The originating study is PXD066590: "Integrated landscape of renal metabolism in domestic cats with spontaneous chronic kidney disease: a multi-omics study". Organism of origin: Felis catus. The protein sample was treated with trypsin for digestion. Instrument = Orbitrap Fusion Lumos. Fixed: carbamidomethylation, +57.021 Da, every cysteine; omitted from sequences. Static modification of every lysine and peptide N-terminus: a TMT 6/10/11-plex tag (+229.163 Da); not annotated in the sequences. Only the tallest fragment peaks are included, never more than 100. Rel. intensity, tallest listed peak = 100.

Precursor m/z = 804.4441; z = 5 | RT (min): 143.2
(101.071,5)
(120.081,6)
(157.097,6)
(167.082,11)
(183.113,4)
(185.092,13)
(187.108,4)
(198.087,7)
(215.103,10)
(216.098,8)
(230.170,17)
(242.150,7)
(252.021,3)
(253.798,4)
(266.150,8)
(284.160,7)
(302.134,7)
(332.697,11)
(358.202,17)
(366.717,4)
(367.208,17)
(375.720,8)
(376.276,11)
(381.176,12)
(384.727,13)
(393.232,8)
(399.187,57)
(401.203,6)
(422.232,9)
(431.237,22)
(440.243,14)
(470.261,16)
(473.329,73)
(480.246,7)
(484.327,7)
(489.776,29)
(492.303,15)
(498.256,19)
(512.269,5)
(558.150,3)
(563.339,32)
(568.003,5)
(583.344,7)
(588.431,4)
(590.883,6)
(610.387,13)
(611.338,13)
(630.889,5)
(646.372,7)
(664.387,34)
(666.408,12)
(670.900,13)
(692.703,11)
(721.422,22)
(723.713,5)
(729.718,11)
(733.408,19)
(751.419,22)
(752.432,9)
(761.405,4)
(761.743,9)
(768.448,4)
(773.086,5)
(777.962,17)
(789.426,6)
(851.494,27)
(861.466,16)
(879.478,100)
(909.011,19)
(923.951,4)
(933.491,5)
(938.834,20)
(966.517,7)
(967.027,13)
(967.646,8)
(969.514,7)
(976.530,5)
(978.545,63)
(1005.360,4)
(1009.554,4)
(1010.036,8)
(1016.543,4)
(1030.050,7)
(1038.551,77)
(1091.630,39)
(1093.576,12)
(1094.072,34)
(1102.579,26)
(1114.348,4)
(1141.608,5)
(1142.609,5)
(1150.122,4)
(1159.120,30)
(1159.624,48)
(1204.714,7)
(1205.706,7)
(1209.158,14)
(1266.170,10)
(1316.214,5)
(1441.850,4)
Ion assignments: b6 (879.478) | y14++ (1038.551) | y2 (473.329) | b7 (978.545) | int(PSVD) (399.187) | y16++ 13C (1159.624) | b8 (1091.630) | b4 (664.387) | y15-NH3++ (1094.072) | b3 (563.339) | y16++ (1159.120) | y10++ (851.494) | y15++ (1102.579) | b5 (751.419) | y8++ (721.422) | y21+++ (938.834) | y11++ (909.011) | b5-H2O (733.408) | int(PSVDV) (498.256) | y9++ (777.962) | whole tag (230.170) | b6-H2O (861.466) | b2 (492.303) | y3 (610.387) | int(PSVDVL) (611.338) | int(PS) (185.092) | y12++ 13C (967.027) | y7++ (670.900) | y15-H2O++ (1093.576) | int(PS-H2O) (167.082) | y1 (376.276) | y14+++ (692.703) | y18++ (1266.170) | int(VD) (215.103) | int(SQ) (216.098) | y4 (967.646) | int(PSV-H2O) (266.150) | b1 (393.232) | y13++ (1010.036) | int(SVD) (302.134) | int(PSV) (284.160) | int(SQ-H2O) (198.087) | y12++ (966.517) | y4++ (484.327) | b9 (1204.714) | int(LQ) (242.150) | b4-H2O (646.372) | y6++ (590.883) | int(PS-CO) (157.097) | imm. F (120.081) | int(SVDV) (401.203) | y22+++ (976.530) | y10+++ (568.003) | y16+++ (773.086) | imm. Q (101.071) | y16-H2O++ (1150.122) | int(SV) (187.108)
Shortlist:
#1 YVATSQVLLPSVDVLQGSDDFLTCNVKHPK (almost certain, 99%)
Precursor error: -0.3 ppm; Matched intensity: 76%; Bonds covered: 25 of 29; Source protein: Ig-like domain-containing protein (A0ABI7Y275); Position in protein: 42-71; Protein's organism: Felis catus; Stretches of unproven order: P10-V12, D13-V14, N25-V26